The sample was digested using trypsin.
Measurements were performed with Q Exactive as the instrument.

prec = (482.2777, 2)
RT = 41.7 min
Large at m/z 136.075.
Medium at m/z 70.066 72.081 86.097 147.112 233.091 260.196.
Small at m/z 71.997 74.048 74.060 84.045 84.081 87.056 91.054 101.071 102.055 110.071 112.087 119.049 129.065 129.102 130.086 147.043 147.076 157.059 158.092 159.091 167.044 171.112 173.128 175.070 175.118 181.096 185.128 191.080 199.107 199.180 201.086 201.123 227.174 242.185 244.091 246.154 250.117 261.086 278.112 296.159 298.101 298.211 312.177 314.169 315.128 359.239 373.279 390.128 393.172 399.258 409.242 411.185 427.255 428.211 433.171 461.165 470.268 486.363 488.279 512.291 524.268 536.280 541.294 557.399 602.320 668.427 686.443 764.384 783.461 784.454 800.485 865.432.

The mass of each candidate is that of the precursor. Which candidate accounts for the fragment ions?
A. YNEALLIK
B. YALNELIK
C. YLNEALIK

Answer: A

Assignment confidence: 0.99
Identified fragments: {"147.112": "y1", "260.196": "y2", "373.279": "y3", "486.363": "y4", "557.399": "y5", "686.443": "y6", "800.485": "y7", "278.112": "b2", "129.102": "y1-H2O", "130.086": "y1-NH3", "242.185": "y2-H2O", "668.427": "y6-H2O", "783.461": "y7-NH3", "261.086": "b2-NH3", "390.128": "b3-NH3", "461.165": "b4-NH3", "250.117": "a2", "185.128": "int. AL", "199.180": "int. LL-CO", "201.086": "int. EA", "227.174": "int. LL", "244.091": "int. NE", "296.159": "int. EAL-H2O", "298.211": "int. ALL", "314.169": "int. EAL", "315.128": "int. NEA", "427.255": "int. EALL", "428.211": "int. NEAL", "84.045": "Imm-E-H2O", "84.081": "Imm-K-NH3", "86.097": "Imm-L/I", "87.056": "Imm-N", "102.055": "Imm-E", "136.075": "Imm-Y"}